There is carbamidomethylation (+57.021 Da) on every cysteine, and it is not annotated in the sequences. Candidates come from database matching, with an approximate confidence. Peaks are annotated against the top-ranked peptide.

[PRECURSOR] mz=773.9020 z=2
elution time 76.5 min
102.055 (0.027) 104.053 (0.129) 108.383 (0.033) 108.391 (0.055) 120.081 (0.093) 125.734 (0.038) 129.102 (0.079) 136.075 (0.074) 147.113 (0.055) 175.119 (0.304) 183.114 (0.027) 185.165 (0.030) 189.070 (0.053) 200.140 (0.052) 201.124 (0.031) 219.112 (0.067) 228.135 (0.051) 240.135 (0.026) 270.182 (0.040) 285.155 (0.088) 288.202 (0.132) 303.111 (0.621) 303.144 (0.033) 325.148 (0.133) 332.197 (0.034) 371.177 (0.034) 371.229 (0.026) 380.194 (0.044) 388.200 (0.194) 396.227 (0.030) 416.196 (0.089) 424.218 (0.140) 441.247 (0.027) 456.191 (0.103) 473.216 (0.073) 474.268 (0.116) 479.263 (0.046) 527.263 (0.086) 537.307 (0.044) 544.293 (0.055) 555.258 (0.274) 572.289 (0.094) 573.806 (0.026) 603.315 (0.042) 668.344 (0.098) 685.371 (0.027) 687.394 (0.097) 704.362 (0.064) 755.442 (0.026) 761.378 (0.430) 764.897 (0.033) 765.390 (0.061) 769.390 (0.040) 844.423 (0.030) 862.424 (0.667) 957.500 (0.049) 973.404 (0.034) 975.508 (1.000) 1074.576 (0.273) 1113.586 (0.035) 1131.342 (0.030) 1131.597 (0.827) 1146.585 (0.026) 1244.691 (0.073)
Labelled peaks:
  102.055 imm(E)
  104.053 imm(M)
  175.119 y1
  189.070 b2
  200.140 internal-NL-CO
  228.135 internal-NL
  270.182 internal-LGV
  285.155 internal-GNL
  288.202 y2
  303.111 b3
  371.229 internal-GVLT
  388.200 a4
  416.196 b4
  456.191 b5-NH3
  473.216 b5
  474.268 y4
  544.293 a6
  555.258 b6-NH3
  572.289 b6
  603.315 y5
  668.344 b7-NH3
  685.371 b7
  704.362 y6
  761.378 y7
  764.897 prec-H2O²⁺
  765.390 prec-NH3²⁺
  769.390 b8-NH3
  844.423 y8-H2O
  862.424 y8
  957.500 y9-H2O
  975.508 y9
  1074.576 y10
  1113.586 y11-H2O
  1131.597 y11
  1244.691 y12
Proposed sequence: MGNLGVLTGTEGEIR (very high)
Elemental formula: C64H111N19O23S; Cleavages seen: 12 of 14; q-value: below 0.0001; Precursor neutral mass: 1545.789 Da; Stretches of unproven order: M1-G2, G12-E13

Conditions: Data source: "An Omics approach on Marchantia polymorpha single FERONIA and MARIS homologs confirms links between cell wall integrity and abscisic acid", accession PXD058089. Sample origin: Marchantia polymorpha. The sample: run type: fraction series; material: thallus with rhizoids; pooled conditions: Tak-1, Tak-2, Mpfer-1, Mpmri-1; extract: strong cation exchange fractionation; fraction: SCX fraction 8. Enzyme: trypsin. Instrument and fragmentation method: Q Exactive Plus, HCD.